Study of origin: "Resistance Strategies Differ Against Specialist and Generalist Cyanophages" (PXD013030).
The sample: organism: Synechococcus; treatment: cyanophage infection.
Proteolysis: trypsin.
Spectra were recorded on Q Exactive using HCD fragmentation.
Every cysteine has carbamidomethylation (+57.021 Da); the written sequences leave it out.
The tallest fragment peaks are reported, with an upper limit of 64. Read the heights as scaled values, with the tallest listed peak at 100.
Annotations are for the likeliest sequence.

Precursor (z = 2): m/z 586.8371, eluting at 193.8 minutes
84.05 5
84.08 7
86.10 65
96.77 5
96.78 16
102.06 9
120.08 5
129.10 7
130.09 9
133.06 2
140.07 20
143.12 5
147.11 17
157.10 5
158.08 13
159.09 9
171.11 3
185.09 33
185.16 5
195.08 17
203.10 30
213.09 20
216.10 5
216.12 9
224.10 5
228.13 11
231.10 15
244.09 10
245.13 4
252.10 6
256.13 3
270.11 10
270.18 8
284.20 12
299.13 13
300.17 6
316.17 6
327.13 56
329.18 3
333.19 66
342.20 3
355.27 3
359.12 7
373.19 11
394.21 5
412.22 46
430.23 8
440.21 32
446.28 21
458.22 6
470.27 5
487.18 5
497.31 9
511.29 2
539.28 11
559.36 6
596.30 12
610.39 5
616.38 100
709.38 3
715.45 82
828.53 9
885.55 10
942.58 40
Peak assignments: [(147.11, "y(1) +K"), (333.19, "y(2) +W"), (446.28, "y(3) +I"), (559.36, "y(4) +L"), (616.38, "y(5) +G"), (715.45, "y(6) +V"), (828.53, "y(7) +L"), (885.55, "y(8) +G"), (942.58, "y(9) +G"), (231.10, "b(2) +ET"), (458.22, "b(5) +GGL"), (129.10, "y(1)-H2O"), (130.09, "y(1)-NH3"), (316.17, "y(2)-NH3"), (213.09, "b(2)-H2O"), (270.11, "b(3)-H2O"), (327.13, "b(4)-H2O"), (440.21, "b(5)-H2O"), (539.28, "b(6)-H2O"), (596.30, "b(7)-H2O"), (709.38, "b(8)-H2O"), (102.06, "a(1)"), (203.10, "a(2)"), (430.23, "a(5)"), (143.12, "int GL-CO"), (157.10, "int VG"), (171.11, "int GL"), (216.10, "int TGG"), (228.13, "int GGL"), (270.18, "int GLV"), (284.20, "int GLI"), (300.17, "int IW"), (329.18, "int TGGL"), (470.27, "int GLIW"), (84.05, "imm E-H2O"), (84.08, "imm K-NH3"), (86.10, "imm L/I"), (159.09, "imm W")]
Best candidate: ETGGLVGLIWK
Assignment confidence: 0.99
Calculated monoisotopic mass: 1171.6601 Da
Precursor error: -0.4 ppm
Share of listed intensity explained: 74%
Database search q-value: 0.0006
Observed mass: 1171.660 Da